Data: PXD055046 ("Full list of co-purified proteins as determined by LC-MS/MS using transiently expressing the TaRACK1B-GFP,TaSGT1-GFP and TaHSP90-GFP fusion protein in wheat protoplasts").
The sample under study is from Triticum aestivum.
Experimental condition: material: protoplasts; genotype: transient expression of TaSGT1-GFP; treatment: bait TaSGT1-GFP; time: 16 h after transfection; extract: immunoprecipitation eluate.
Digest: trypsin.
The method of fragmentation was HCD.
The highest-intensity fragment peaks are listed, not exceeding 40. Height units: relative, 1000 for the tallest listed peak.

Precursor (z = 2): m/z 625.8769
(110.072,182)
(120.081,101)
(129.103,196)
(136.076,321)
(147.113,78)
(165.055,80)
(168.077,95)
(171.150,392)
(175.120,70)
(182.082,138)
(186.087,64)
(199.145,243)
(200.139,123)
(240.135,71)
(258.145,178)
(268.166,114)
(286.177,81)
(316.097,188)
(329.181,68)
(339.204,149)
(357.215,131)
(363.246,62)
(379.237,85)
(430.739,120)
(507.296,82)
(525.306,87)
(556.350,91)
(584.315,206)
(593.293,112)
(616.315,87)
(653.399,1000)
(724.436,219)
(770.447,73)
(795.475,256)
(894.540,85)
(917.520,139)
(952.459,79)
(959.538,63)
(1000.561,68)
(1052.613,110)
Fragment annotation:
  147.11 y1 +K
  556.35 y5
  653.40 y6 +P
  724.44 y7 +A
  795.48 y8 +A
  894.54 y9 +V
  1052.61 y11 +SA
  199.15 b2 +VV
  286.18 b3 +S
  357.22 b4 +A
  129.10 y1-H2O
  258.15 y2-NH3
  268.17 b3-H2O
  339.20 b4-H2O
  171.15 a2
  240.14 int(AAP)
  329.18 int(SAVA)
  379.24 int(PPAL)
  507.30 int(PPALQ)
Peptide: VVSAVAAPPALQK
Chance of being right: 0.99
Chemical formula: C57H99N15O16
Calculated monoisotopic mass: 1249.7394 Da
Precursor error: -0.1 ppm
Intensity explained: 60%
Bond coverage: 8 of 12
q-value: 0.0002
Precursor neutral mass: 1249.739 Da
Stretches of unproven order: P9-Q12